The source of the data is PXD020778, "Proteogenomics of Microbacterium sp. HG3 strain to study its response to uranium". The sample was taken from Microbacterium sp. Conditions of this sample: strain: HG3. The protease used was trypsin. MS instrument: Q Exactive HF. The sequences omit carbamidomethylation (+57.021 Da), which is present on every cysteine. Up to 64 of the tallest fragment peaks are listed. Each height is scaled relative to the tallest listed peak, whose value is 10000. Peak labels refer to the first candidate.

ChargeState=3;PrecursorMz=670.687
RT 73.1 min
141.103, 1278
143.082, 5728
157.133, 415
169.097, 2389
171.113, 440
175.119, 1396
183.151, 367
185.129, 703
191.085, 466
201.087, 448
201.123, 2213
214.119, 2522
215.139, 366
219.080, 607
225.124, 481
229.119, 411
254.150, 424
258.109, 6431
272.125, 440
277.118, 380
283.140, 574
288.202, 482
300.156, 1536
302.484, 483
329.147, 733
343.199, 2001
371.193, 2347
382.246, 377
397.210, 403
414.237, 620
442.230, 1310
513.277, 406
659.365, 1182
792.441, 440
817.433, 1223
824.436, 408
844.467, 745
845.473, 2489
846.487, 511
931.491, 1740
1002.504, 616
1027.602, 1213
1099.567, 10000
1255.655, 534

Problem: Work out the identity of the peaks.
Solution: 175.119 -> y1 | 288.202 -> y2 | 659.365 -> y5 | 817.433 -> y7 | 1002.504 -> y9 | 1099.567 -> y10 | 1255.655 -> y12 | 143.082 -> b2 | 258.109 -> b3 | 371.193 -> b4 | 442.230 -> b5 | 343.199 -> a4 | 414.237 -> a5 | 141.103 -> internal PA-CO | 157.133 -> internal IA-CO | 169.097 -> internal PA | 171.113 -> internal LG | 185.129 -> internal IA | 201.087 -> internal AE | 201.123 -> internal DI-CO | 229.119 -> internal DI | 254.150 -> internal GVP | 272.125 -> internal AAE | 283.140 -> internal PAN | 300.156 -> internal ADI

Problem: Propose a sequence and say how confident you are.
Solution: AADIAAELGVPANSASFHLR
Match probability: 0.99
Competing matches: none close

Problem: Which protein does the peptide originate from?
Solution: Helix-turn-helix transcriptional regulator (F6W70_16220, A0A4Y4B2U3, Microbacterium maritypicum), residues 44 to 63.